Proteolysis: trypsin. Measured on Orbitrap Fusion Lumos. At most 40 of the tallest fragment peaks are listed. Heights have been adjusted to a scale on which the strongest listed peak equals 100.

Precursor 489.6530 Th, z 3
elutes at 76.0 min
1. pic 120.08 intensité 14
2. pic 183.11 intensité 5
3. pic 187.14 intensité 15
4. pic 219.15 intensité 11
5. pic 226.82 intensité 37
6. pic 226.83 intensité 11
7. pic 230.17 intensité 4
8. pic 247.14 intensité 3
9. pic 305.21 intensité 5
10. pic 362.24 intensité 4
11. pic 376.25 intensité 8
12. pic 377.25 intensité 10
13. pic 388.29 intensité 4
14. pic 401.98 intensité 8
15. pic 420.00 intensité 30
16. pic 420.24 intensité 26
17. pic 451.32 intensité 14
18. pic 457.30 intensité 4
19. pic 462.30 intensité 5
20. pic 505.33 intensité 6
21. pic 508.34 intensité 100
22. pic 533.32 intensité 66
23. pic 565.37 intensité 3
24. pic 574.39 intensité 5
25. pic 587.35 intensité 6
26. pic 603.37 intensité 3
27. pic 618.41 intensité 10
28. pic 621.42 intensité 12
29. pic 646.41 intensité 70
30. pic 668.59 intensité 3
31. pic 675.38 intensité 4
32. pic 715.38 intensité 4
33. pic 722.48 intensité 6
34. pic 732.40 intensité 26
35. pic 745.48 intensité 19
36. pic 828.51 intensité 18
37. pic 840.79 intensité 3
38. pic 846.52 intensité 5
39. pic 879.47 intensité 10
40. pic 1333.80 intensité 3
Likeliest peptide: [+304.2071]-DLIVTIGK[+304.2071]
Reliability: 99%
Chemical formula: C55[13C]14H121N11[15N]4O18 | Theoretical neutral mass: 1465.9365 Da | Error: +0.4 ppm | Intensity explained: 59% | Cleavages seen: 7 of 7 | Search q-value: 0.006 | Order not fixed by the main ion series: none
Fragment matches: 508.34: y2, 646.41: b3, 533.32: b2, 420.24: b1, 745.48: b4, 828.51: b5-H2O, 451.32: y1, 621.42: y3, 618.41: a3, 722.48: y4, 505.33: a2, 846.52: b5, 305.21: whole tag